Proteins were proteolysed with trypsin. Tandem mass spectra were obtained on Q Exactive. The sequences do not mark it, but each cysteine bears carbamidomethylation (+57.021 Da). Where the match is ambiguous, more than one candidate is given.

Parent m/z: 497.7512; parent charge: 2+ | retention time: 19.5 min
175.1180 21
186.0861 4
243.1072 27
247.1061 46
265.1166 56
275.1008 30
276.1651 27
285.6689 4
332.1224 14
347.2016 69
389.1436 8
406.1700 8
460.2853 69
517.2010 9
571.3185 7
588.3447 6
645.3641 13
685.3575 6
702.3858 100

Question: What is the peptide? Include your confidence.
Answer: EYGGQLATR (confident, 99%)

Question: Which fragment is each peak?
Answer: 175.1180 -> y1 | 186.0861 -> int(GQ) | 243.1072 -> int(GGQ) | 265.1166 -> a2 | 275.1008 -> b2-H2O | 276.1651 -> y2 | 285.6689 -> y5-H2O++ | 332.1224 -> b3-H2O | 347.2016 -> y3 | 389.1436 -> b4-H2O | 406.1700 -> int(YGGQ) | 460.2853 -> y4 | 517.2010 -> b5-H2O | 571.3185 -> y5-NH3 | 588.3447 -> y5 | 645.3641 -> y6 | 685.3575 -> y7-NH3 | 702.3858 -> y7

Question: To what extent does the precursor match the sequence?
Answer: The m/z should be 497.7513 in theory, so the error is -0.1 ppm.

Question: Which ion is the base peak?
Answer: The peak at m/z 702.3858 is the ion y7, which here means the last 7 residues (GGQLATR), charge 1+.